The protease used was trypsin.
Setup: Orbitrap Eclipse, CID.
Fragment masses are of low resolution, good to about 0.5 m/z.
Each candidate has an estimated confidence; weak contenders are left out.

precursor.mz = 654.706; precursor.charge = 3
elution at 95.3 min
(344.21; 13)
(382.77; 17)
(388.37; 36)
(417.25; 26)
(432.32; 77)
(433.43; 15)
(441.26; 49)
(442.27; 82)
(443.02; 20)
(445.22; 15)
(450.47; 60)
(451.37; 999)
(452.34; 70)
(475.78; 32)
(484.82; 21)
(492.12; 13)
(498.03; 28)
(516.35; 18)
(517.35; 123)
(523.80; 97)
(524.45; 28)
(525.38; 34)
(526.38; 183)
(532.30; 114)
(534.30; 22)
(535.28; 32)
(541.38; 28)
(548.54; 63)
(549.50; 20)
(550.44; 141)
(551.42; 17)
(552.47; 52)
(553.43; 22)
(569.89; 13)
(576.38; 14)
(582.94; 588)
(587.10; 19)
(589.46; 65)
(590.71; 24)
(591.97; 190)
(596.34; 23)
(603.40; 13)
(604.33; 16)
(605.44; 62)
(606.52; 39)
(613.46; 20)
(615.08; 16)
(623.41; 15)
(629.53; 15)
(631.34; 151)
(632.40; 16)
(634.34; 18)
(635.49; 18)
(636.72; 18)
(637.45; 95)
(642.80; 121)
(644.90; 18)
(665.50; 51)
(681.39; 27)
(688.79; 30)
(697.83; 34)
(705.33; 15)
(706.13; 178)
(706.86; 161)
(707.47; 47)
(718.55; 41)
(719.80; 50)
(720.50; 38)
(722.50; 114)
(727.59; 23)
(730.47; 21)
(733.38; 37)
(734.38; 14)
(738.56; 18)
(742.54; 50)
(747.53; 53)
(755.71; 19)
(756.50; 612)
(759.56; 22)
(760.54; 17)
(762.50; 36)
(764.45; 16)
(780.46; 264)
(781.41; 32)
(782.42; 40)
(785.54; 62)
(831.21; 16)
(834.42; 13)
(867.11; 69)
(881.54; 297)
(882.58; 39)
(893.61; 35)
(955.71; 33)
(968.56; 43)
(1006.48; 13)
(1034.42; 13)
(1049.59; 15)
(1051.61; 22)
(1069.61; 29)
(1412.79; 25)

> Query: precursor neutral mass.
Evaluating 3 × (m/z − 1.00728) gives 1961.096 Da.

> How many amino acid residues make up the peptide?
Residue count: 12.

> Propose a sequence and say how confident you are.
* [TMTpro]-TQFTVSTLDDVK[TMTpro] [99%]

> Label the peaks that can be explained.
y1 451.37
y2 550.44
y3 665.50
y4 780.46
y5 893.61
y6²⁺ 498.03
y7²⁺ 541.38
b2 534.30
b3 681.39
b4 782.42
b5 881.54
b6 968.56
b6²⁺ 484.82
b7 1069.61
b7²⁺ 535.28
b8²⁺ 591.97
b10 1412.79
b10²⁺ 706.86
b11²⁺ 756.50
y4-H2O 762.50
y10-H2O²⁺ 706.13
b2-NH3 517.35
b7-H2O 1051.61
b7-H2O²⁺ 526.38
b8-H2O²⁺ 582.94
y7-H2O²⁺ or y2-H2O 532.30
y1 M+1 452.34
y2 M+1 551.42
y4 M+1 781.41
b5 M+1 882.58

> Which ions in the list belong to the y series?
y1, y2, y3, y4, y5, y6 and y7.